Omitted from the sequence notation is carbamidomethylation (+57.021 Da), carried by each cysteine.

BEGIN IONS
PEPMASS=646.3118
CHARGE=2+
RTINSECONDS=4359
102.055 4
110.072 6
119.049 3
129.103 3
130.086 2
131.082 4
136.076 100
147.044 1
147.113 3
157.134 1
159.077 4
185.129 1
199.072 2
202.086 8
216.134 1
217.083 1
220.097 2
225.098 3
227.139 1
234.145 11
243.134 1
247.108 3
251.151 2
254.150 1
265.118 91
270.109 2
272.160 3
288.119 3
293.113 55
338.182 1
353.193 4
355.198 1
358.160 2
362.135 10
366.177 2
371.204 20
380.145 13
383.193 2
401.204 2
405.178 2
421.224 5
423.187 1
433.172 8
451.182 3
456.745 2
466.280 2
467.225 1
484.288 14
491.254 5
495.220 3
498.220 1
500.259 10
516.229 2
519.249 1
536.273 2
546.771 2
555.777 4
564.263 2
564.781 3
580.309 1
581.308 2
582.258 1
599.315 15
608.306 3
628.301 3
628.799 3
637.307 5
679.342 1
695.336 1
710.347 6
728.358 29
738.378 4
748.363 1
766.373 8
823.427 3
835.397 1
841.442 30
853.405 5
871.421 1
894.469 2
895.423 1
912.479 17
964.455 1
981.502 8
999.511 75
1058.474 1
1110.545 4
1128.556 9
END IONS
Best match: YESALEDLHSK
Probability correct: 0.99
Elemental formula: C56H86N14O21; Calculated mass: 1290.6092 Da; Precursor mass error: -0.1 ppm; Source protein: Aldehyde oxidase (AOX1, Q06278); Protein's organism: Homo sapiens
Assignments:
m/z 102.055: Imm-E
m/z 110.072: Imm-H
m/z 129.103: y1-H2O
m/z 130.086: y1-NH3
m/z 131.082: int(SA-CO)
m/z 136.076: Imm-Y
m/z 147.113: y1
m/z 157.134: int(AL-CO)
m/z 159.077: int(SA)
m/z 185.129: int(AL)
m/z 199.072: int(ES-H2O)
m/z 216.134: y2-H2O
m/z 217.083: int(ES)
m/z 225.098: int(HS)
m/z 234.145: y2
m/z 243.134: int(LE)
m/z 251.151: int(LH)
m/z 254.150: int(SAL-H2O)
m/z 265.118: a2
m/z 270.109: int(ESA-H2O)
m/z 272.160: int(SAL)
m/z 288.119: int(ESA)
m/z 293.113: b2
m/z 338.182: int(LHS)
m/z 353.193: y3-H2O
m/z 358.160: int(LED)
m/z 362.135: b3-H2O
m/z 366.177: int(DLH)
m/z 371.204: y3
m/z 380.145: b3
m/z 401.204: int(ESAL)
m/z 421.224: y7^2
m/z 423.187: a4
m/z 433.172: b4-H2O
m/z 451.182: b4
m/z 456.745: y8^2
m/z 466.280: y4-H2O
m/z 484.288: y4
m/z 491.254: y9-H2O^2
m/z 495.220: int(EDLH)
m/z 500.259: y9^2
m/z 536.273: a5
m/z 555.777: y10-H2O^2
m/z 564.263: b5
m/z 564.781: y10^2
m/z 581.308: y5-H2O
m/z 599.315: y5
m/z 637.307: precursor-H2O^2
m/z 710.347: y6-H2O
m/z 728.358: y6
m/z 823.427: y7-H2O
m/z 841.442: y7
m/z 894.469: y8-H2O
m/z 912.479: y8
m/z 981.502: y9-H2O
m/z 999.511: y9
m/z 1058.474: b9
m/z 1110.545: y10-H2O
m/z 1128.556: y10

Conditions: The sample comes from Homo sapiens. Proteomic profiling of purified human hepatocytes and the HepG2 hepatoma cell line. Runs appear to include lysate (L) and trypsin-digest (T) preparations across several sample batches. Recorded for this sample: method: Q Exactive, LC-MS/MS. Digestion protease: trypsin. MS/MS fragmentation: HCD.